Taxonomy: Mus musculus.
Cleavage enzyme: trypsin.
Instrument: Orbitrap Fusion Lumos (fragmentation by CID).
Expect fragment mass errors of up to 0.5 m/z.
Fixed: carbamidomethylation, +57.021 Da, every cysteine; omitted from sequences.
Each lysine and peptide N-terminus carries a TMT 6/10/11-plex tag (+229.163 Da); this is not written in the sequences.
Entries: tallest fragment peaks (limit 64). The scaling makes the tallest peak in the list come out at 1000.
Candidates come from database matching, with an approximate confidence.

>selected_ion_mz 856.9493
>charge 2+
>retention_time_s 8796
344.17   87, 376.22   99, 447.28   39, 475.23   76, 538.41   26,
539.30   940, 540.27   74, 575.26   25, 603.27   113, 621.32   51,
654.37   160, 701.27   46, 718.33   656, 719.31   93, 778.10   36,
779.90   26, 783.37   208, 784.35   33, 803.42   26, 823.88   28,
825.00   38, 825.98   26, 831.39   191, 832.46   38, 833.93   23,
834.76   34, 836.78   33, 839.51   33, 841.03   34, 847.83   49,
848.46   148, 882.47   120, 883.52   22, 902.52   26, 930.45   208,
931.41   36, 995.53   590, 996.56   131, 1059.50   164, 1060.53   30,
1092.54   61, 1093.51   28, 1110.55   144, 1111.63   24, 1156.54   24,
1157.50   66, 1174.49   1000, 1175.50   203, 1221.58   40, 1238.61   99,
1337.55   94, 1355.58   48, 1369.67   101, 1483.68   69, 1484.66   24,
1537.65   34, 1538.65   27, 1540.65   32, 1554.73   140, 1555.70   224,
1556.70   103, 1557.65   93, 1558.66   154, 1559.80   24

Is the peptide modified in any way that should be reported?
No, none to report.

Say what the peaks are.
* 376.22 = y1
* 539.30 = y2
* 654.37 = y3
* 783.37 = y4
* 882.47 = y5
* 995.53 = y6
* 1110.55 = y7
* 1238.61 = y8
* 1369.67 = y9
* 344.17 = b1
* 475.23 = b2
* 603.27 = b3
* 718.33 = b4
* 831.39 = b5
* 930.45 = b6
* 1059.50 = b7
* 1174.49 = b8
* 1337.55 = b9
* 1092.54 = y7-H2O
* 1221.58 = y8-NH3
* 701.27 = b4-NH3
* 1156.54 = b8-H2O
* 1157.50 = b8-NH3
* 447.28 = a2
* 575.26 = a3
* 803.42 = a5
* 902.52 = a6
* 540.27 = y2 M+1
* 719.31 = b4 M+1
* 784.35 = y4 M+1
* 832.46 = b5 M+1
* 883.52 = y5 M+1
* 931.41 = b6 M+1
* 996.56 = y6 M+1
* 1060.53 = b7 M+1
* 1111.63 = y7 M+1
* 1175.50 = b8 M+1

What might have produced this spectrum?
  NMQDLVEDYK	high

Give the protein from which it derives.
Keratin, type II cytoskeletal 5 (Krt5, Q922U2), residues 240 to 249; it is shared, with other genes numbering 1.